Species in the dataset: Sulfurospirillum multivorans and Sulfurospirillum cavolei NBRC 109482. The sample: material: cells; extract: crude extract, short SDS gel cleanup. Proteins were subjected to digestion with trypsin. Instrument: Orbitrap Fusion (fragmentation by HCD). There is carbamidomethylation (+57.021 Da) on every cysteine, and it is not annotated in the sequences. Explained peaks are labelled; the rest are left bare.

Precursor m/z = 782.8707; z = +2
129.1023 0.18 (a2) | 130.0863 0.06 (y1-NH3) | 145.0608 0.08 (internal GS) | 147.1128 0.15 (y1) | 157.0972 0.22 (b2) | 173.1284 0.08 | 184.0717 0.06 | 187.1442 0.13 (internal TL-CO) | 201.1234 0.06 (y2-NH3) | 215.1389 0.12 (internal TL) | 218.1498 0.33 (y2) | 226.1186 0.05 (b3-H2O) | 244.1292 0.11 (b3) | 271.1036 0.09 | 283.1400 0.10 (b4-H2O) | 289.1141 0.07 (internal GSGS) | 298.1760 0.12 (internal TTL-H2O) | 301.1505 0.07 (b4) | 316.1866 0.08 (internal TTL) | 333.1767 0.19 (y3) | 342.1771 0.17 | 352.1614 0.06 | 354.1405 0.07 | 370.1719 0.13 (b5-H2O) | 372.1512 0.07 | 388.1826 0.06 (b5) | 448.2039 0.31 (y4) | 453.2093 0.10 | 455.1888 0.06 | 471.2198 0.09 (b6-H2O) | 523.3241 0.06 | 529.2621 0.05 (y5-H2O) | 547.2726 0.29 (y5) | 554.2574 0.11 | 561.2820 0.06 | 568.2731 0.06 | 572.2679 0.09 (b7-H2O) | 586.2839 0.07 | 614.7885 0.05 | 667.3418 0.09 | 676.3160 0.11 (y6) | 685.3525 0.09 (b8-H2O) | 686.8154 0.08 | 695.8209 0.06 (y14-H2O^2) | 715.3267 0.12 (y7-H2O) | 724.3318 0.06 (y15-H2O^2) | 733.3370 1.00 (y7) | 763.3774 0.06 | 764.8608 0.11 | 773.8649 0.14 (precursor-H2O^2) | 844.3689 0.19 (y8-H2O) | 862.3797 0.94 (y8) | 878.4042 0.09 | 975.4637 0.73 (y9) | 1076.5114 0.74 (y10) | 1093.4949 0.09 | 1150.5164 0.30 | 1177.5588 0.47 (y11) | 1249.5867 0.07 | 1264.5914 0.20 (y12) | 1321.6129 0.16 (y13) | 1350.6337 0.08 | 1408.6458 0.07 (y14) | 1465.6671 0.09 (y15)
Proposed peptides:
1. VGSGSTTLEGEVDDAK (prob. 0.99)
Modified residues: none
Elemental formula: C63H105N17O29
Precursor error: +0.3 ppm
Intensity explained: 80%
Backbone bonds with an ion: 15 of 15
Protein's organism: Sulfurospirillum multivorans
Precursor neutral mass: 1563.727 Da
Stretches of unproven order: none